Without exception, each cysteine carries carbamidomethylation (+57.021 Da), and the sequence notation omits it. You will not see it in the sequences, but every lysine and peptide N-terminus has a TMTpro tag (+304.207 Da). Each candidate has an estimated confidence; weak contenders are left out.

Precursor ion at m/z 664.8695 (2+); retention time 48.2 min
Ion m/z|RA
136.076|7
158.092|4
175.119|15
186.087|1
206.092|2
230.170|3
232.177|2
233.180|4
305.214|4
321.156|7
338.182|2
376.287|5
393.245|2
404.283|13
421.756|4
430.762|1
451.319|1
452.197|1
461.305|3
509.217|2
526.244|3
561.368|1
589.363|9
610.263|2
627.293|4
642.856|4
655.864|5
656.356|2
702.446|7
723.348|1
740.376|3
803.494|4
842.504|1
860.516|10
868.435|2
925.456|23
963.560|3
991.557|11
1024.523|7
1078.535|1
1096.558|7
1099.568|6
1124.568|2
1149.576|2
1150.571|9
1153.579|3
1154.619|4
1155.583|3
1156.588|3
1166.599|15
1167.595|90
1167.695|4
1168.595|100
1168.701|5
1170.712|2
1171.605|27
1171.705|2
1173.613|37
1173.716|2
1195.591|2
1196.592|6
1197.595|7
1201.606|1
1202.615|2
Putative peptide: VGQLTGMYR
Match confidence: 99%
Modifications: only the fixed ones; Elemental formula: C52[13C]7H98N14[15N]2O16S; Explained intensity: 30%; Bond coverage: 8 of 8; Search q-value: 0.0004; Protein match: Pre-mRNA-processing-splicing factor 8 (Prpf8, Q99PV0); Termini: one end was not made by the enzyme
Peak labels:
mz,ion
175.119,y1
338.182,y2
526.244,y4
627.293,y5
740.376,y6
868.435,y7
925.456,y8
404.283,b1
461.305,b2
589.363,b3
702.446,b4
803.494,b5
860.516,b6
991.557,b7
1154.619,b8
158.092,y1-NH3
321.156,y2-NH3
452.197,y3-NH3
509.217,y4-NH3
610.263,y5-NH3
723.348,y6-NH3
842.504,b6-H2O
376.287,a1
561.368,a3
963.560,a7
655.864,p-H2O²⁺
656.356,p-NH3²⁺
136.076,imm Y
305.214,intact tag

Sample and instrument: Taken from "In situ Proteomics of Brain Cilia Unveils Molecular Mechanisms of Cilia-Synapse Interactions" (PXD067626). Material from Mus musculus was analysed. Experimental condition: extract: streptavidin-enriched biotinylated proteins; fraction: fraction 9. Peptides were produced with trypsin as the protease. Acquired with HCD fragmentation.